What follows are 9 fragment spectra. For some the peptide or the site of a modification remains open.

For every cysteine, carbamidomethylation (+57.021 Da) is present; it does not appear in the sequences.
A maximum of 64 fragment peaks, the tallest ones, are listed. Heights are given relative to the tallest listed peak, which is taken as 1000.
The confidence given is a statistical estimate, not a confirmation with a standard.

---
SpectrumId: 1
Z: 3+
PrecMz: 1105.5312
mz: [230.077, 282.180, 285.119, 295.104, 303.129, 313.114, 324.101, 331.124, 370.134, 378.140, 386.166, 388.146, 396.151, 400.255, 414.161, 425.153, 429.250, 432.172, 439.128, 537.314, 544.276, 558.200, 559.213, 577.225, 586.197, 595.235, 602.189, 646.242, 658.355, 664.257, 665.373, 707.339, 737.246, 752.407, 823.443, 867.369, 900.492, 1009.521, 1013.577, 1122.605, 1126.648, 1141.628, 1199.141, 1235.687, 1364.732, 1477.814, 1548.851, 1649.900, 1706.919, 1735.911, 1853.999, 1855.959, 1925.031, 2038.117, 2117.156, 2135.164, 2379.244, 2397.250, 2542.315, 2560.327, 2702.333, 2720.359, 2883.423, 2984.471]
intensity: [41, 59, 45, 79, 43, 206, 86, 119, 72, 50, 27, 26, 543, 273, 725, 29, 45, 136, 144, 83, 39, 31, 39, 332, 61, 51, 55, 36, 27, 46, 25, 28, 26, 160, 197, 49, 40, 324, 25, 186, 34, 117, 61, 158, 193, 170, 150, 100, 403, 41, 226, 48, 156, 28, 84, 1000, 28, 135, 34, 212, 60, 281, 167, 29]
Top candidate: [Formyl]-SNTTYCYDFPLAFGTALELLWASQHPGVK, 80%; alternatively S[Formyl]NTTYCYDFPLAFGTALELLWASQHPGVK, 10%
Assignments, assuming the first:
230.077	b2
282.180	PLA internal
303.129	a3
313.114	b3-H2O
324.101	YC internal
331.124	b3
400.255	y4
414.161	b4-H2O
429.250	FPLA internal
432.172	b4
439.128	CYD internal
537.314	y5
577.225	b5-H2O
586.197	CYDF internal
595.235	b5
602.189	YCYD internal
665.373	y6
752.407	y7
823.443	y8
1009.521	y9
1122.605	y10
1141.628	y21^2+
1199.141	y22^2+
1235.687	y11
1364.732	y12
1477.814	y13
1548.851	y14
1649.900	y15
1706.919	y16
1853.999	y17
1925.031	y18
2038.117	y19
2117.156	y20-H2O
2135.164	y20
2379.244	y22-H2O
2397.250	y22
2542.315	y23-H2O
2560.327	y23
2702.333	y24-H2O
2720.359	y24
2883.423	y25
2984.471	y26

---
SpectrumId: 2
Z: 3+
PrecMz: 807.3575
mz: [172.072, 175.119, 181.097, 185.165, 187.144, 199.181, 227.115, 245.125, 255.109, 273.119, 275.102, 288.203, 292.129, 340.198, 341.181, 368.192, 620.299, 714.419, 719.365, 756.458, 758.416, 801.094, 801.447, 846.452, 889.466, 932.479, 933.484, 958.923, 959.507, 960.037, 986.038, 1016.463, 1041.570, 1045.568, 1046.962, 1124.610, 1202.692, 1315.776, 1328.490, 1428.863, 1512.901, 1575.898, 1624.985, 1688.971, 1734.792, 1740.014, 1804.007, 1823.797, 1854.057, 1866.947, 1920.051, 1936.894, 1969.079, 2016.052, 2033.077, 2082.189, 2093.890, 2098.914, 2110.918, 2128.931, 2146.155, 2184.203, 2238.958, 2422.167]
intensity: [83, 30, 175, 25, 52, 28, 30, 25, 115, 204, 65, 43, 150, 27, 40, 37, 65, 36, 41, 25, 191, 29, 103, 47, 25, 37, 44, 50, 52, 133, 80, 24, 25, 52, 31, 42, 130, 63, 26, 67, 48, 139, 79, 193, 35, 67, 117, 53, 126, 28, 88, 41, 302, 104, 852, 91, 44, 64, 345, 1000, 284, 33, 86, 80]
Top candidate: YQPDGSYLIEEGNDSPSLELR with a calcium ion in place of two protons (+37.947 Da); the site is not settled, 40%; alternatively other, 60%
Assignments:
175.119	y1
275.102	b2-NH3
288.203	y2
292.129	b2
714.419	y6
801.447	y7
958.923	y17^2+
2110.918	y19-H2O
2128.931	y19

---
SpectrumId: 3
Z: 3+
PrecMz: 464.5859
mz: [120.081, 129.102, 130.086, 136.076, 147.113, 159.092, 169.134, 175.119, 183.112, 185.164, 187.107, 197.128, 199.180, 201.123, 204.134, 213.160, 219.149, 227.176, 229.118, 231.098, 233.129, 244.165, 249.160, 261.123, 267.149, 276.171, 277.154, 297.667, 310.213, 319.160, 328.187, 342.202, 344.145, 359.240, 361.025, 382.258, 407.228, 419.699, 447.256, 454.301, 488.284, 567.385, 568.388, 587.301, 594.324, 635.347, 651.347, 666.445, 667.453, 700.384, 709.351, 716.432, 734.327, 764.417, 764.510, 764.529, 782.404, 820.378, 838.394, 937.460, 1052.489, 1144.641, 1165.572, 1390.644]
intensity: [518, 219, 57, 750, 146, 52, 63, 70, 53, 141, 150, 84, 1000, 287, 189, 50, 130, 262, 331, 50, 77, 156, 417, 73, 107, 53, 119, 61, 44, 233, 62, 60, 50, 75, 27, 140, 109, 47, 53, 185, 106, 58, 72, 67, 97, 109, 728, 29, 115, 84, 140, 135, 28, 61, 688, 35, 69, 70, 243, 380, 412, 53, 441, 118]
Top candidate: LILDVEDFKN[Deamidated]GK, 99%
Order not shown by the fragments: none
Assignments:
120.081	immonium F
129.102	y1-H2O
130.086	y1-NH3
147.113	y1
187.107	y2-NH3
199.180	a2
201.123	LD-CO internal
204.134	y2
227.176	b2
229.118	LD internal
276.171	FK internal
297.667	y5^2+
319.160	y3
328.187	LDV internal
342.202	ILD internal
344.145	DVE internal
419.699	y7^2+
447.256	y4
594.324	y5
709.351	y6
820.378	y7-H2O
838.394	y7
937.460	y8
1052.489	y9
1165.572	y10

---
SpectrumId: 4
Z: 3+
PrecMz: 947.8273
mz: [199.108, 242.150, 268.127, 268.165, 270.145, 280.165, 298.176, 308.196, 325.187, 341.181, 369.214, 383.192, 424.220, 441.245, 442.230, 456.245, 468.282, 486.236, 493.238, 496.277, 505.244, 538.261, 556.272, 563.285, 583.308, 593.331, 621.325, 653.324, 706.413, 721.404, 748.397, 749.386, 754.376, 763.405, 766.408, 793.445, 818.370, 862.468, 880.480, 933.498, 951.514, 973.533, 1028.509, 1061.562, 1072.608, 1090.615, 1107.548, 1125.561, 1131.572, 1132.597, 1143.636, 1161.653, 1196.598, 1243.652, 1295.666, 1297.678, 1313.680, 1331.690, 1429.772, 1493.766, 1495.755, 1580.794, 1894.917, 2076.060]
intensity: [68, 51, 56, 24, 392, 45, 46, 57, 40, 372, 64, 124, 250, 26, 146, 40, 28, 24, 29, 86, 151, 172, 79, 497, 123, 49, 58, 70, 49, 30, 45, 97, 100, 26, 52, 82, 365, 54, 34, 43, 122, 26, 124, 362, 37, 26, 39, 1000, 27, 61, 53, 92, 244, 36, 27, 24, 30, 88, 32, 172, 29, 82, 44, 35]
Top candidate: [Formyl]-IGAATNPIPVADISPTVAPPIPSEPM[Oxidation]NK, 90%
Order not shown by the fragments: I1-G2, P9-I13, P15-T16, P20-I21, P22-E24, P25-K28
Assignments:
199.108	b2
242.150	a3
268.165	PVA internal
270.145	b3
280.165	ISP-H2O internal
298.176	ISP internal
308.196	PIP internal
325.187	NPI internal
341.181	b4
369.214	PTVA internal
383.192	PVAD internal
424.220	b5-H2O
441.245	y4-CH4SO
442.230	b5
496.277	PVADI internal
505.244	y4
538.261	b6-H2O
556.272	b6
563.285	y10^2+
583.308	PVADIS internal
593.331	PIPVAD internal
621.325	PPIPSE internal
653.324	b7
748.397	b8-H2O
749.386	b8-NH3
754.376	y7-CH4SO
766.408	b8
818.370	y7
1028.509	y9
1061.562	y10-CH4SO
1107.548	y10-H2O
1125.561	y10
1131.572	b12-NH3
1132.597	y11-CH4SO
1196.598	y11
1295.666	y12
1313.680	y26-NH3^2+
1331.690	b14-NH3
1429.772	y14-CH4SO
1493.766	y14
1580.794	y15
2076.060	y20

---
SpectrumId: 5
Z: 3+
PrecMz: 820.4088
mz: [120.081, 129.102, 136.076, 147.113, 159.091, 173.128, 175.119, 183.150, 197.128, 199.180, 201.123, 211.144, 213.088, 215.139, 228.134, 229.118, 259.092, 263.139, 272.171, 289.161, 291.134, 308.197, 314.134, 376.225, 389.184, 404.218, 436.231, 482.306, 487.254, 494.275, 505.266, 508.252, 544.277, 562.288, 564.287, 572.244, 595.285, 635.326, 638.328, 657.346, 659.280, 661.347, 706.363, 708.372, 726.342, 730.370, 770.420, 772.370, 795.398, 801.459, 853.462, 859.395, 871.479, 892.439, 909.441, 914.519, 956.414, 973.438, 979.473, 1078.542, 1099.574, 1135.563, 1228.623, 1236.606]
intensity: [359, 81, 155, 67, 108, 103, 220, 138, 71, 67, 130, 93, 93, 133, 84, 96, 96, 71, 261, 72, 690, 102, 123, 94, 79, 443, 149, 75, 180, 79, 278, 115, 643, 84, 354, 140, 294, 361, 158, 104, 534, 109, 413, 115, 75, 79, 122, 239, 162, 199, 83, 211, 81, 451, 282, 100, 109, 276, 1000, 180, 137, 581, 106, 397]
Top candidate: GSPPLWYITVEELNSLSSYM[Oxidation]R via the M+1 peak, 90%
Order not shown by the fragments: G1-W6, Y7-L13, S18-M20
Assignments:
136.076	immonium Y
159.091	immonium W
175.119	y1
508.252	y4-CH4SO
572.244	y4
595.285	y5-CH4SO
638.328	b6
659.280	y5
772.370	y6
795.398	y7-CH4SO
859.395	y7
909.441	y8-CH4SO
956.414	y8-NH3
973.438	y8

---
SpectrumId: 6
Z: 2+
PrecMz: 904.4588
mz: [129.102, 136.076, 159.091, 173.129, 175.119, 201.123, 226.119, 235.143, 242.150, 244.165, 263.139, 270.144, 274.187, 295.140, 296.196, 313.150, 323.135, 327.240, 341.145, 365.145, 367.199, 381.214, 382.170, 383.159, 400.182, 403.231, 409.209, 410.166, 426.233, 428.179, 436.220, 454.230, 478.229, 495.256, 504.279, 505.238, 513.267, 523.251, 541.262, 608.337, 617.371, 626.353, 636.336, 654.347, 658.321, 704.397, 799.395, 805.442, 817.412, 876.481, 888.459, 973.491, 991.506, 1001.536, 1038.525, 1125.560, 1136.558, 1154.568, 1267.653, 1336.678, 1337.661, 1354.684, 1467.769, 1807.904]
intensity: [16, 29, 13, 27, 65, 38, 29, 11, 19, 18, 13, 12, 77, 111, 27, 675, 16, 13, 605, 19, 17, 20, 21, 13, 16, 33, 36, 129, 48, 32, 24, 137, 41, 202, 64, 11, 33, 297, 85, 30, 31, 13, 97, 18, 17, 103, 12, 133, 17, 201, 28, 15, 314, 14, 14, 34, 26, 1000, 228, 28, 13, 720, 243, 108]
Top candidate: SD[Dehydrated]GVISIYDATSLTEVR, 85%; alternatively S[Dehydrated]DGVISIYDATSLTEVR, 5%
Order not shown by the fragments: S1-V4, S12-L13
Assignments, assuming the first:
136.076	immonium Y
173.129	IS-CO internal
175.119	y1
201.123	IS internal
274.187	y2
313.150	a4
323.135	b4-H2O
341.145	b4
367.199	D[Dehydrated]GVI internal
403.231	y3
426.233	a5
436.220	b5-H2O
454.230	b5
504.279	y4
513.267	a6
523.251	b6-H2O
541.262	b6
626.353	a7
636.336	b7-H2O
654.347	b7
704.397	y6
799.395	b8-H2O
805.442	y7
817.412	b8
876.481	y8
973.491	y9-H2O
991.506	y9
1136.558	y10-H2O
1154.568	y10
1267.653	y11
1336.678	y12-H2O
1337.661	y12-NH3
1354.684	y12
1467.769	y13
1807.904	precursor

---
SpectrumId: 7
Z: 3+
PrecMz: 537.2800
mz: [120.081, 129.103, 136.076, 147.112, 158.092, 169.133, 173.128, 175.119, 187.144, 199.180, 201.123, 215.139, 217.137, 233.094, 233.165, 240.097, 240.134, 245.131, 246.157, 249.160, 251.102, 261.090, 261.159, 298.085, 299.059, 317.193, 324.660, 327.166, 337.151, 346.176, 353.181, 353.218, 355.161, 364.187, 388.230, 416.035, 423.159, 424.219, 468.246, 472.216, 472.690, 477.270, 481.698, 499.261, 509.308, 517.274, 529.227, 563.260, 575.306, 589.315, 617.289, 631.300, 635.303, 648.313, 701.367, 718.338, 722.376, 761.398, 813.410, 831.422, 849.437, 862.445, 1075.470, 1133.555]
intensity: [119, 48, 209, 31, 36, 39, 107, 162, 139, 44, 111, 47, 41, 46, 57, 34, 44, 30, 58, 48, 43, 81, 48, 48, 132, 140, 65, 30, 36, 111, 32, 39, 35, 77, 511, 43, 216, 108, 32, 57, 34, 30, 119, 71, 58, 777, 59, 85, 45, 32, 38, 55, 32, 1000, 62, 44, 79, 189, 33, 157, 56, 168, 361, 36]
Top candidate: LSYLS[Formyl]GVTIMEAAAR, 85%; alternatively other, 15%
Order not shown by the fragments: L1-S2, S5-V7
Assignments:
136.076	immonium Y
158.092	y1-NH3
173.128	a2
175.119	y1
187.144	TI-CO internal
201.123	b2
215.139	TI internal
217.137	IM-CO internal
233.094	ME-CO internal
245.131	IM internal
246.157	y2
251.102	SY internal
261.090	ME internal
317.193	y3
324.660	y6^2+
346.176	b3-H2O
364.187	b3
388.230	y4
477.270	b4
499.261	y5-H2O
517.274	y5
648.313	y6
761.398	y7
831.422	b8-H2O
849.437	b8
862.445	y8
1133.555	y11

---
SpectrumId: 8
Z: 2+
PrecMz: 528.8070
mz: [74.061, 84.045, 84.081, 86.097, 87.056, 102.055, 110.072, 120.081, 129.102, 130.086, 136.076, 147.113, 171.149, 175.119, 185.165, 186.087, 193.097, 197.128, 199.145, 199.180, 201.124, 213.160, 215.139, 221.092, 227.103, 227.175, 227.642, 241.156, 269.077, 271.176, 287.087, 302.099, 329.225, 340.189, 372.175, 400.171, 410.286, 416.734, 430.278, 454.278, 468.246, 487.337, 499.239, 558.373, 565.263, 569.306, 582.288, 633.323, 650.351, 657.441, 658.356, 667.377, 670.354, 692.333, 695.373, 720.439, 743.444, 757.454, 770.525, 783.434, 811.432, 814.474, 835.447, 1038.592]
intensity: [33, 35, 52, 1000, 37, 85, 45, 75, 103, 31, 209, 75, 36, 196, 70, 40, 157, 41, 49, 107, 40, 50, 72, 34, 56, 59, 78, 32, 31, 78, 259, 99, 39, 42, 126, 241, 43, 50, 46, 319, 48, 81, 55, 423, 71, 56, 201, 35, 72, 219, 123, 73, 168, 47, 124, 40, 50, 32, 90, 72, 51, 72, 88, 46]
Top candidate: [Formyl]-EELVAAIRK, 85%; alternatively other, 15%
Order not shown by the fragments: E1-E2, A6-R8
Assignments:
84.045	immonium E-H2O
84.081	immonium K-NH3
86.097	immonium L/I
102.055	immonium E
129.102	y1-H2O
130.086	y1-NH3
147.113	y1
185.165	LV-CO internal
213.160	LV internal
269.077	b2-H2O
271.176	y5-NH3^2+
287.087	b2
329.225	y6^2+
372.175	a3
400.171	b3
487.337	y4
499.239	b4
558.373	y5
657.441	y6
770.525	y7

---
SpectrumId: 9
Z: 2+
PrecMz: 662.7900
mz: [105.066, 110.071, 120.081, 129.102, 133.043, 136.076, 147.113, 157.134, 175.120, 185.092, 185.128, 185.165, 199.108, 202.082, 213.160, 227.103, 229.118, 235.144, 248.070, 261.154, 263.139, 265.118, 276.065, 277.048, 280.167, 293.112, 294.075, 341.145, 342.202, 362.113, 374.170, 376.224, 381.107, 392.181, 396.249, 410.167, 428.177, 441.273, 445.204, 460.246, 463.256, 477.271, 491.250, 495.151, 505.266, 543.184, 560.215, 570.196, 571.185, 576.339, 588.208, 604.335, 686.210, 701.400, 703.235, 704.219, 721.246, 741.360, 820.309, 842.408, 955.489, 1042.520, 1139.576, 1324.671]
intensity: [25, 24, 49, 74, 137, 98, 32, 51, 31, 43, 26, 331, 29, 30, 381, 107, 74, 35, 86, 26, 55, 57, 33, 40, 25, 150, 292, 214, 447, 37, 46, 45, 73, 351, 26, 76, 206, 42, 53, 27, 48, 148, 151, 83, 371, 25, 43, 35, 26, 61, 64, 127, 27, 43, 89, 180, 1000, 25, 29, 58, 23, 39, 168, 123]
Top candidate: IVEYVPENSCD, 99%
Cleavage: one end was not made by the enzyme; Order not shown by the fragments: I1-V2, P6-E7, C10-D11
Assignments:
133.043	immonium C(cam)
136.076	immonium Y
185.165	a2
199.108	PE-CO internal
202.082	NS internal
213.160	b2
227.103	PE internal
229.118	VE internal
235.144	YV-CO internal
248.070	SC internal
263.139	YV internal
265.118	EY-CO internal
276.065	y2-H2O
293.112	EY internal
294.075	y2
341.145	PEN internal
342.202	b3
362.113	NSC internal
374.170	VEY-H2O internal
381.107	y3
392.181	VEY internal
428.177	PENS internal
477.271	a4
491.250	VEYV internal
495.151	y4
505.266	b4
576.339	a5
588.208	PENSC internal
604.335	b5
703.235	y6-H2O
704.219	y6-NH3
721.246	y6
820.309	y7

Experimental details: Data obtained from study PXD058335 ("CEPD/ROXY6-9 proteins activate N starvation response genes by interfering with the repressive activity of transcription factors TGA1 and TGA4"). Origin (species): Arabidopsis thaliana. The protease used was trypsin. The spectra were recorded on Q Exactive HF. The software merged each recognised isotope cluster into one peak at charge 1.